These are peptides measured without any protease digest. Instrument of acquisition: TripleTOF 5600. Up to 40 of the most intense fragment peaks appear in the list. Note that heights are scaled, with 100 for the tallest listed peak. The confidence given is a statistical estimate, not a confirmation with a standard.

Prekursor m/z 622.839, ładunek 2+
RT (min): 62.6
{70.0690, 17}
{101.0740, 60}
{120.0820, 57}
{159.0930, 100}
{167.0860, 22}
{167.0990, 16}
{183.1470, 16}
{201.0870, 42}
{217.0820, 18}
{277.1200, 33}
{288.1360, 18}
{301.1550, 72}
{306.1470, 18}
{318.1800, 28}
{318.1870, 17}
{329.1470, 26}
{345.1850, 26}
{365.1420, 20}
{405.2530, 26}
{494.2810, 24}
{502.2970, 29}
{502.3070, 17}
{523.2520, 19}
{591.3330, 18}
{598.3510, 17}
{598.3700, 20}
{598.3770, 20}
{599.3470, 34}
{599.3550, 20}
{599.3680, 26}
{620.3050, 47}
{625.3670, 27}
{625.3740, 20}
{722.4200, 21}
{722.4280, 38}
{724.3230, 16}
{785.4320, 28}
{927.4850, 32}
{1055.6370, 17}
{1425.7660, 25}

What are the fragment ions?
318.1800: y2 +WI | 625.3740: y5 +PPL | 722.4200: y6 +P | 201.0870: b2 +AE | 329.1470: b3 +Q | 523.2520: b5 +PP | 620.3050: b6 +P | 927.4850: b9 +PPL | 301.1550: a3 | 405.2530: int PPPL | 591.3330: int PPPLW | 599.3550: int PPPPPL | 159.0930: immonium W

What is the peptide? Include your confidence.
AEQPPPPPLWI, 0.99

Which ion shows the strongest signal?
m/z 159.0930 represents immonium W, namely the immonium ion of tryptophan.